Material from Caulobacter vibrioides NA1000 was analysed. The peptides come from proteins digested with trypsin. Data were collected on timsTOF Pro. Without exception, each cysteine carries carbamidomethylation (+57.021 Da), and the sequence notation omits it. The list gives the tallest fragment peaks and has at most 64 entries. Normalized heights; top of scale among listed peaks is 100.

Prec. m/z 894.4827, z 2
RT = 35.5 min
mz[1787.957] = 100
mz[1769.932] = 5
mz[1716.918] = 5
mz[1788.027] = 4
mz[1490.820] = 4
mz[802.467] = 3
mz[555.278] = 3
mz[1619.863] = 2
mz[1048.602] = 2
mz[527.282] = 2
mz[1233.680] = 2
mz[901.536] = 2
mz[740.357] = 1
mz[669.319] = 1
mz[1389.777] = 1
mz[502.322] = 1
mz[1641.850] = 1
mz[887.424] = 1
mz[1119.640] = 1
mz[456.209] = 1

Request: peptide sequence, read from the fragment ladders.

The precursor ion at m/z 894.4827 carries charge 2+, so its neutral mass is 1786.951 Da.

y series, read from the C-terminus, starting from water plus a proton (19.018):
y(n) 502.322: +483.304 = an open gap
y(n) 802.467: +300.145 = an open gap
y(n) 901.536: +99.069 = V
y(n) 1048.602: +147.066 = F
y(n) 1119.640: +71.038 = A
y(n) 1233.680: +114.040 = N
y(n) 1389.777: +156.097 = a gap, perhaps R, or G + V
y(n) 1490.820: +101.043 = T
y(n) 1619.863: +129.043 = E
y(n) 1716.918: +97.055 = P
Step from the final y ion to the whole peptide (MH+): 71.04 = A

b series, read from the N-terminus, beginning at a proton (1.007):
b(n) 456.209: +455.202 = an open gap
b(n) 555.278: +99.069 = V
b(n) 669.319: +114.041 = N
b(n) 740.357: +71.038 = A
b(n) 887.424: +147.067 = F
b(n) 1641.850: +754.426 = an open gap
Subtracting water and the last b ion from MH+: 128.10 = K

Given the precursor mass, the b ion at 456.209 and the y ion at 1389.777 break bonds that are 57.02 apart: G
Given the precursor mass, the b ion at 1641.850 and the y ion at 502.322 break bonds that are 355.21 apart: an open gap

These singly charged ions give only part of the sequence: APETGVNAFV<300.145><355.21>K.

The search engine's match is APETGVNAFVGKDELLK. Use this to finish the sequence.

300.145: GKD, 300.143 by calculation
355.21: ELL, 355.211 by calculation
The whole peptide comes to 1786.947 Da, against 1786.951 measured.

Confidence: firm
Labelled peaks: 456.209 = b5+, 502.322 = y4+, 527.282 = a6+, 555.278 = b6+, 669.319 = b7+, 740.357 = b8+, 802.467 = y7+, 887.424 = b9+, 901.536 = y8+, 1048.602 = y9+, 1119.640 = y10+, 1233.680 = y11+, 1389.777 = y13+, 1490.820 = y14+, 1619.863 = y15+, 1641.850 = b16+, 1716.918 = y16+, 1787.957 = p+